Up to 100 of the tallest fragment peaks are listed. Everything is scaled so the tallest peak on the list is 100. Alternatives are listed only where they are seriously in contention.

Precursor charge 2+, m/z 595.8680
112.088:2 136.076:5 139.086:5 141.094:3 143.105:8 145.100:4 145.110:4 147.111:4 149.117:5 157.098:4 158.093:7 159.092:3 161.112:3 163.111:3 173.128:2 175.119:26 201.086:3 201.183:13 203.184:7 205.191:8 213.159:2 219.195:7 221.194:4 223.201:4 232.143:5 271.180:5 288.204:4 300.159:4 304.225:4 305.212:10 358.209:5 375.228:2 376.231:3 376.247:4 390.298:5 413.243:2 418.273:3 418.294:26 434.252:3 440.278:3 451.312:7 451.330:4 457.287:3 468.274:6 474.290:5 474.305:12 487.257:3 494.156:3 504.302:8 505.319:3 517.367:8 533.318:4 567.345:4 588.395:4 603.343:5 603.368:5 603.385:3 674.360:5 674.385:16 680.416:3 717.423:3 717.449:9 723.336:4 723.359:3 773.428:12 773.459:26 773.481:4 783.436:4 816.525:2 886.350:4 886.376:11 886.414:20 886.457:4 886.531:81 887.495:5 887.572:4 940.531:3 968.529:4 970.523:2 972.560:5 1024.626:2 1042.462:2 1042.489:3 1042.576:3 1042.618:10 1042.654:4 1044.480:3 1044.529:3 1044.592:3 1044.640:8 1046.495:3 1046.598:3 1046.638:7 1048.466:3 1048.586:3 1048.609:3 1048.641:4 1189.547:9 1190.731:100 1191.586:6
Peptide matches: {"(itraq8)-LVAEVSLR": "99%"}
Modifications: an iTRAQ 8-plex tag on the N-terminus
Elemental formula: C46[13C]7H95N14[15N]O15
Matched intensity: 24%
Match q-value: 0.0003
Protein's organism: Felis catus
Annotation: [(418.294, "b1+"), (773.459, "y7+"), (175.119, "y1+"), (674.385, "y6+"), (474.305, "y4+"), (305.212, "tag ion"), (717.449, "b4+"), (517.367, "b2+"), (158.093, "y1-NH3+"), (358.209, "y3-NH3+"), (603.343, "y5+"), (271.180, "y2-NH3+"), (390.298, "a1+"), (288.204, "y2+"), (588.395, "b3+"), (816.525, "b5+"), (375.228, "y3+"), (112.088, "imm R-NH3")]

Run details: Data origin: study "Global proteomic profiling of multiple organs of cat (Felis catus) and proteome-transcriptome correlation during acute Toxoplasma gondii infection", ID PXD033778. The sample was prepared from Felis catus. Experimental condition: time: 7 days post-infection. enzyme=trypsin. Measured on TripleTOF 5600.